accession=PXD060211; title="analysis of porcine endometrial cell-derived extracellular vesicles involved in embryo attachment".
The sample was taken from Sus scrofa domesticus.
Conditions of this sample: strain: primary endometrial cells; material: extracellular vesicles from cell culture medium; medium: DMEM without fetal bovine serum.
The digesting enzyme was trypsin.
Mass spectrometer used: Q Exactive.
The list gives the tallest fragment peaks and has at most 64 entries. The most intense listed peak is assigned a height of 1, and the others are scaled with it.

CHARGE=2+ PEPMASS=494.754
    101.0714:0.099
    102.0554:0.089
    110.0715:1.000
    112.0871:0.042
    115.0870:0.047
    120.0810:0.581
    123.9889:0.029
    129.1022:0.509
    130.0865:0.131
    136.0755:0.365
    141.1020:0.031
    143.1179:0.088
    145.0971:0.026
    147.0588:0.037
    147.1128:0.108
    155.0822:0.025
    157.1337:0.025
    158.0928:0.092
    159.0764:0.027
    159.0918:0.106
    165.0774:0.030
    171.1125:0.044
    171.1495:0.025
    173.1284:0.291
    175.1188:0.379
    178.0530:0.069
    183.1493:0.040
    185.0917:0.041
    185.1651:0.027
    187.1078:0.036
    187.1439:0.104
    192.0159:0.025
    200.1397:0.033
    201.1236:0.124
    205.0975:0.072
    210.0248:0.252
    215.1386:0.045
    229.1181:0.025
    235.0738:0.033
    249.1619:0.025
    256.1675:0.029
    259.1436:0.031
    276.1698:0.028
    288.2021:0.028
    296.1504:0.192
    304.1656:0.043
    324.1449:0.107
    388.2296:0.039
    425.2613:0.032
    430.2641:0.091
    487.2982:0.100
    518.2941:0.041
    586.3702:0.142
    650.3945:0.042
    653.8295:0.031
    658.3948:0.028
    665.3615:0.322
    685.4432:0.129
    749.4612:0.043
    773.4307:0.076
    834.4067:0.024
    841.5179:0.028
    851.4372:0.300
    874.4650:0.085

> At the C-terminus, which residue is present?
It is arginine (R).

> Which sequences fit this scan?
HWFTLER 95%

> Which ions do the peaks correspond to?
175.12 y1, 304.17 y2, 518.29 y4, 665.36 y5, 851.44 y6, 324.14 b2, 158.09 y1-NH3, 834.41 y6-NH3, 296.15 a2, 187.14 internal TL-CO, 215.14 internal TL, 102.06 immonium E, 110.07 immonium H, 112.09 immonium R-NH3, 120.08 immonium F, 159.09 immonium W
Probable second peptide in the scan: FGVVVVGVGR [z=2] - 205.10 b2, 388.23 y4, 487.30 y5, 586.37 y6, 658.39 b7